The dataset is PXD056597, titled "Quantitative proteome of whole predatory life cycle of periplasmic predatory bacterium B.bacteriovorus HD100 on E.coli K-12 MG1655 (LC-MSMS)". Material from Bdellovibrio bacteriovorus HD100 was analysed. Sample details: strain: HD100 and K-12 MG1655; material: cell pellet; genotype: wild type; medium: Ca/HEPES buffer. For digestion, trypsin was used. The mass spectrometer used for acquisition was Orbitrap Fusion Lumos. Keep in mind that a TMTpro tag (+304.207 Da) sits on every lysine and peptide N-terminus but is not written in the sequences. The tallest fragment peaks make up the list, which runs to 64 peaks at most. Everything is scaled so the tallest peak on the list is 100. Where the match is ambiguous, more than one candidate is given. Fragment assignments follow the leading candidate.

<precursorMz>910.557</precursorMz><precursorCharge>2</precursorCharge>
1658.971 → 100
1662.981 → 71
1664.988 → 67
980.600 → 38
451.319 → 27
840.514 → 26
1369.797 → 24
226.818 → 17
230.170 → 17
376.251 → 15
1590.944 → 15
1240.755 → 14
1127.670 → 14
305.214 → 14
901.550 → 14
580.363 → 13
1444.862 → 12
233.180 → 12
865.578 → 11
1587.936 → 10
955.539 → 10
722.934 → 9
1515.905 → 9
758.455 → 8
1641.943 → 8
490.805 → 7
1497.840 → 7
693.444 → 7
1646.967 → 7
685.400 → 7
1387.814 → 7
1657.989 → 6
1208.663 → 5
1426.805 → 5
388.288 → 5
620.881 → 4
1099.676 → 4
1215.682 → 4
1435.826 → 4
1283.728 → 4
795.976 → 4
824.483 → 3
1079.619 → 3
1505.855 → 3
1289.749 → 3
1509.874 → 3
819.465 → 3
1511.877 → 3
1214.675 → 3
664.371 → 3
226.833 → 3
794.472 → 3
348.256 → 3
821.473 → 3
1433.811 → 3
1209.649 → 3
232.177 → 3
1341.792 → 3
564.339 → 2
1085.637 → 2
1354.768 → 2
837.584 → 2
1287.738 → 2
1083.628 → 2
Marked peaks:
y1 +K 451.319
y2 +E 580.363
y3 +L 693.444
y4 +F 840.514
y5 +D 955.539
y7 +GK 1444.862
y7^2+ 722.934
b1 +A 376.251
b3 +GK 865.578
b4 +D 980.600
b4^2+ 490.805
b5 +F 1127.670
b5^2+ 564.339
b6 +L 1240.755
b6^2+ 620.881
b7 +E 1369.797
b7^2+ 685.400
a1 348.256
a3 837.584
a5 1099.676
parent-18^2+ 901.550
whole tag 305.214
Putative peptide: AGKDFLEK, probability 0.99
Molecular formula: C65[13C]21H141N13[15N]6O22 | Monoisotopic mass: 1819.1025 Da | Bonds covered: 6 of 7 | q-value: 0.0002 | Protein's organism: Bdellovibrio bacteriovorus | Residues whose order the peaks leave open: G2-K3